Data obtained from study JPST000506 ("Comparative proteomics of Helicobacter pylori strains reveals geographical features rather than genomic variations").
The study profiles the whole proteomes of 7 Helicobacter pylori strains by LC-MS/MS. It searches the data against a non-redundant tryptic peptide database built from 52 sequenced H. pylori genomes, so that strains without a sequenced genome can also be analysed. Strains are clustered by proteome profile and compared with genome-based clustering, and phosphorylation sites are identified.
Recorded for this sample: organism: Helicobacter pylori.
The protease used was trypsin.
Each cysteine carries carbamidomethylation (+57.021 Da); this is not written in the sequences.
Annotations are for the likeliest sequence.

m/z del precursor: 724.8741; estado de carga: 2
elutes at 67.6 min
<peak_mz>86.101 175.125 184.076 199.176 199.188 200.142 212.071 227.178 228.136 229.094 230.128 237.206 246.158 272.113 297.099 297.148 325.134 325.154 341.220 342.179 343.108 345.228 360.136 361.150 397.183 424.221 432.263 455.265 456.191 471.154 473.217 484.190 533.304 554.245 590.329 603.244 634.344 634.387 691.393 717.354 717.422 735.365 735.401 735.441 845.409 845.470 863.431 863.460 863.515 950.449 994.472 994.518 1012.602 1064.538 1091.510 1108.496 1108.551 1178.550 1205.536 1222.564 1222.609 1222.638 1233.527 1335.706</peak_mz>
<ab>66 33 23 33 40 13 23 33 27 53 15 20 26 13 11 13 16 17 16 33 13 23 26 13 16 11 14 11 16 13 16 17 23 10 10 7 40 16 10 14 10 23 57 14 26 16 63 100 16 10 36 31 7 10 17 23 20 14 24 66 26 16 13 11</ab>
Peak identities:
mz,ion
863.460,y8
1222.564,y11
735.401,y7
634.344,y6
227.178,b2
342.179,int(LNN)
994.518,y9
246.158,y2
360.136,int(NNM)
1205.536,y11-17
345.228,y3
533.304,y5
1108.551,y10
1091.510,y10-17
341.220,b3
473.217,int(LNNM)
432.263,y4
455.265,b4
Possible sequences:
* ILNNMQTTTSVAR [confident, 99%]
Modifications: none | Formula: C59H105N19O21S | Calculated mass: 1447.7453 Da | Precursor error: -8.0 ppm | Intensity explained: 39% | Measured neutral mass: 1447.734 Da | Stretches of unproven order: A12-R13